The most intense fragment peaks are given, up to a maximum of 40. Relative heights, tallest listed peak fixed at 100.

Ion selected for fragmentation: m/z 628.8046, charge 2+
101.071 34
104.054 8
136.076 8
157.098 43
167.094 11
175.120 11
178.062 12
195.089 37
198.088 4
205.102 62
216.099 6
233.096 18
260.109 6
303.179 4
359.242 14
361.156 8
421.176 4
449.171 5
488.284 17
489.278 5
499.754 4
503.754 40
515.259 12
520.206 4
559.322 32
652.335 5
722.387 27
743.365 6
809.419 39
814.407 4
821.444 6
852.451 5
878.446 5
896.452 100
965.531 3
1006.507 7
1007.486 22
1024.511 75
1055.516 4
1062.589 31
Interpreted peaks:
175.12	y_1 +R
359.24	y_3 +AI
488.28	y_4 +E
559.32	y_5 +A
722.39	y_6 +Y
809.42	y_7 +S
896.45	y_8 +S
1024.51	y_9 +Q
233.10	b_2 +TM
361.16	b_3 +Q
878.45	y_8-H2O
1006.51	y_9-H2O
1007.49	y_9-NH3
503.75	y_9-H2O 2+
205.10	a_2
198.09	internal-QS-H2O
216.10	internal-QS
260.11	internal-MQ
101.07	immonium Q
104.05	immonium M
136.08	immonium Y
Assignment: TMQSSYAEAIR (very strong, 99%)
Calculated monoisotopic mass: 1255.5867 Da | Matched intensity: 73% | Bond coverage: 8 of 10 | From protein: GTPase (C3Y92_02515, A0A4P6HY05) | Protein positions: 291-301 | Residues whose order the peaks leave open: T1-M2, A9-I10
Probably co-isolated: GHPLTVYLNDK, charge 2, m/z 628.84; its peaks: b_2 195.09, y_5 652.34, y_7 852.45, y_8 965.53, y_9 1062.59

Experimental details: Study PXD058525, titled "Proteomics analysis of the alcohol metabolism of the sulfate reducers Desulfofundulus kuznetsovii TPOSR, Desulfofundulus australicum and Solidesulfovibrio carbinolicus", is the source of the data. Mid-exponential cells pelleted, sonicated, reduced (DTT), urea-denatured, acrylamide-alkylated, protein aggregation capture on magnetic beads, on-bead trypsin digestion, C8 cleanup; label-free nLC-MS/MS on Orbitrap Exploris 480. Recorded for this sample: material: cells; genotype: wild type; treatment: electron donor: methanol; dose: 20 mM; medium: sulfate basal medium with cobalt and vitamin B12; time: mid-exponential phase. Enzyme used for proteolysis: trypsin. The fragmentation method was HCD, and the measurements were made on Orbitrap Exploris 480.